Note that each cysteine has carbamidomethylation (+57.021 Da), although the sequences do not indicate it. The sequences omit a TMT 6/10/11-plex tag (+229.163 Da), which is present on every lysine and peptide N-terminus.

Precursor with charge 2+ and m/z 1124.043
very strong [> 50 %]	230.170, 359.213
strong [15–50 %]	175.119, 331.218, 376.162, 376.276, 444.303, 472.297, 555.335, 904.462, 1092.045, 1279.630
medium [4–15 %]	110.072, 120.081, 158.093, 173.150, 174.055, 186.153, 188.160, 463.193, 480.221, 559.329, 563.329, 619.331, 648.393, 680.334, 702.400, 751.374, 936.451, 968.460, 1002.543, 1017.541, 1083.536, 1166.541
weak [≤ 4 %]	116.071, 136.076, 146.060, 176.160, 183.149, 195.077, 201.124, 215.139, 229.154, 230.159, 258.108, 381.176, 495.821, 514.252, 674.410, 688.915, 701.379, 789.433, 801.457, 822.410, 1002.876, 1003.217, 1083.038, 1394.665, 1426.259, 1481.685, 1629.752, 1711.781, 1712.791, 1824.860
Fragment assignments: y1 = 175.119, y3 = 480.221, y5 = 680.334, y6 = 751.374, y7 = 822.410, y8 = 936.451, y10 = 1166.541, y11 = 1279.630, y12 = 1394.665, y13 = 1481.685, b1 = 359.213, b2 = 472.297, b3 = 619.331, b6 = 968.460, y1-NH3 = 158.093, y2-NH3 = 376.162, y3-NH3 = 463.193, b3-CH4SO = 555.335, b4-CH4SO = 702.400, b5-CH4SO = 789.433, b6-CH4SO = 904.462, b7-CH4SO = 1017.541, a1 = 331.218, a2 = 444.303, precursor-CH4SO++ = 1092.045, int(TV) = 201.124, int(IT) = 215.139, imm. F = 120.081, whole tag = 230.170
Putative peptide: EIM[Oxidation]FSDITENAATVSW[Dioxidation]R (prob. 90%)
Modified residues: oxidation on M3 and dioxidation on W16
Explained intensity: 76%
Cleavages seen: 13 of 16
Protein: Tenascin (Tnc, Q80YX1)
Position in protein: 1624-1640
Organism: Mus musculus
Precursor neutral mass: 2246.071 Da

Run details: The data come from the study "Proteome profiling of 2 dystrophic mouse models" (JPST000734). Species sampled: Mus musculus. The sample: strain: C57BL/6 background; material: tibialis anterior muscle; health: mixed: healthy and Duchenne muscular dystrophy models; multiplexed genotypes: wild type, mdx, mdx52 (3 mice each); fraction: IEF fraction 21. Peptides were produced with trypsin as the protease. MS instrument: Q Exactive | fragmentation: HCD.